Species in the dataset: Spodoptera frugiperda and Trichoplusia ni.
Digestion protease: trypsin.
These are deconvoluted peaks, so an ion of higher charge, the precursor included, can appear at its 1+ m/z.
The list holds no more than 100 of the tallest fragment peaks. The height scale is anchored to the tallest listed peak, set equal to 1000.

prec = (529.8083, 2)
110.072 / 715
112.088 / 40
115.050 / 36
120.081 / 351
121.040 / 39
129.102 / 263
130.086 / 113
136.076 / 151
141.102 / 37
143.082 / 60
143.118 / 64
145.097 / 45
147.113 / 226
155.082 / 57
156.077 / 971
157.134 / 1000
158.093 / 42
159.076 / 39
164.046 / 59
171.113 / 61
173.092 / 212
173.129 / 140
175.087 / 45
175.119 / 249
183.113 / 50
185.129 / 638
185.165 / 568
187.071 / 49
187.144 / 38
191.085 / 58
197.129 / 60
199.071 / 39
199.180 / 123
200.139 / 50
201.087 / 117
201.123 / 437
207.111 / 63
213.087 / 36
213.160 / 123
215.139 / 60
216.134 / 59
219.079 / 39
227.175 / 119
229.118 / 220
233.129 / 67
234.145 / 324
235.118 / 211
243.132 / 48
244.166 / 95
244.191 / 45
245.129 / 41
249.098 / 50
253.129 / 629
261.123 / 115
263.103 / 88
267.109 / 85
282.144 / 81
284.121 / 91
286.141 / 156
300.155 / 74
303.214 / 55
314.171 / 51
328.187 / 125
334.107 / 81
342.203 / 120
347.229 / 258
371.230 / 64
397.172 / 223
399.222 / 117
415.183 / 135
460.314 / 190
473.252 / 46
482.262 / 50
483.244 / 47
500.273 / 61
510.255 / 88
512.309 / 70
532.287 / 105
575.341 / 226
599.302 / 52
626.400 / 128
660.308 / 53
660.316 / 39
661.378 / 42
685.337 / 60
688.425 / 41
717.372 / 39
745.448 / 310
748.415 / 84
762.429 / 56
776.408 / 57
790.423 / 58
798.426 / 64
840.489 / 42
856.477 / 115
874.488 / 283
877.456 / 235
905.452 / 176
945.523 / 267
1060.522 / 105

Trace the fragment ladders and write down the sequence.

The neutral mass calculated from the precursor m/z 529.8083 and charge 2+ is 1057.602 Da.

y series, reading in from the C-terminus, initial value water plus a proton (19.018):
y1 147.113: +128.095 = K
y2 234.145: +87.032 = S
y3 347.229: +113.084 = L/I
y4 460.314: +113.085 = L/I
y5 575.341: +115.027 = D
y6 688.425: +113.084 = L/I
y7 745.448: +57.023 = G
y8 874.488: +129.040 = E
y9 945.523: +71.035 = A
Subtracting the last y ion from MH+: 113.09 = L/I

b ions read from the N-terminal end; the starting point is a proton (1.007):
b2 185.129: +184.122 = possibly A + L/I
b3 314.171: +129.042 = E
b 599.302: +285.131 = possibly E + R, or V + W

The peptide that matches is LAEGIDLLSK, with a calculated mass of 1057.602 Da. Caveat: nothing in these steps tells L from I.

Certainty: 99%
Ions assigned: 129.102 (y1-H2O), 130.086 (y1-NH3), 147.113 (y1), 157.134 (a2), 185.129 (b2), 216.134 (y2-H2O), 234.145 (y2), 282.144 (internal EGI-H2O), 286.141 (internal GID), 300.155 (internal EGI), 314.171 (b3), 342.203 (internal IDL), 347.229 (y3), 399.222 (internal GIDL), 415.183 (internal EGID), 460.314 (y4), 575.341 (y5), 599.302 (b6), 688.425 (y6), 745.448 (y7), 856.477 (y8-H2O), 874.488 (y8), 945.523 (y9)